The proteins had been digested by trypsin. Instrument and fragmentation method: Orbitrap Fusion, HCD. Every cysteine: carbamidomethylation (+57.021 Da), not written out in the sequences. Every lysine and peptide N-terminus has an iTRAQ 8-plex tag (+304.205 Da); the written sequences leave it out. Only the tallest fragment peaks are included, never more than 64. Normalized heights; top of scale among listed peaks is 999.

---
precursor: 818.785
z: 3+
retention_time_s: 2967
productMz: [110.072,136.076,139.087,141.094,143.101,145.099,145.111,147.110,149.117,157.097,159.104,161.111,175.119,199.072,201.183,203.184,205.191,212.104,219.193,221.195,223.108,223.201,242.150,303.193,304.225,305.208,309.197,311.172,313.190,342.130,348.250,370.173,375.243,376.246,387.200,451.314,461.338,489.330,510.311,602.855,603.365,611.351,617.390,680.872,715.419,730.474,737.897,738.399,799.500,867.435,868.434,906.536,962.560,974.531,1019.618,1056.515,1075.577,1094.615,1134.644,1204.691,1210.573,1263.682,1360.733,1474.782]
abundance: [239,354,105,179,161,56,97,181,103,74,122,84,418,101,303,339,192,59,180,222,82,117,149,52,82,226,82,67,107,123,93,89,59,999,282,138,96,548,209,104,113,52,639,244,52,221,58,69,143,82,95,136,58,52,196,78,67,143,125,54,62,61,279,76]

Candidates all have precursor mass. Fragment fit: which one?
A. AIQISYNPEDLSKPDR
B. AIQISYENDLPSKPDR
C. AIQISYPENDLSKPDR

The peptide is AIQISYNPEDLSKPDR (A). Matched b and y ions per candidate: 16 for A, 9 for B and 12 for C.

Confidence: firm, 99%
Interpreted peaks: 175.12 -> y(1), 387.20 -> y(3), 906.54 -> y(5), 1019.62 -> y(6), 510.31 -> y(6)^2, 1134.64 -> y(7), 1263.68 -> y(8), 1360.73 -> y(9), 680.87 -> y(9)^2, 1474.78 -> y(10), 737.90 -> y(10)^2, 376.25 -> b(1), 489.33 -> b(2), 617.39 -> b(3), 730.47 -> b(4), 1094.62 -> b(7), 370.17 -> y(3)-NH3, 799.50 -> b(5)-H2O, 962.56 -> b(6)-H2O, 348.25 -> a(1), 461.34 -> a(2), 212.10 -> internal-NP, 242.15 -> internal-IQ, 342.13 -> internal-PED, 136.08 -> immonium Y, 738.40 -> y(10)^2 M+1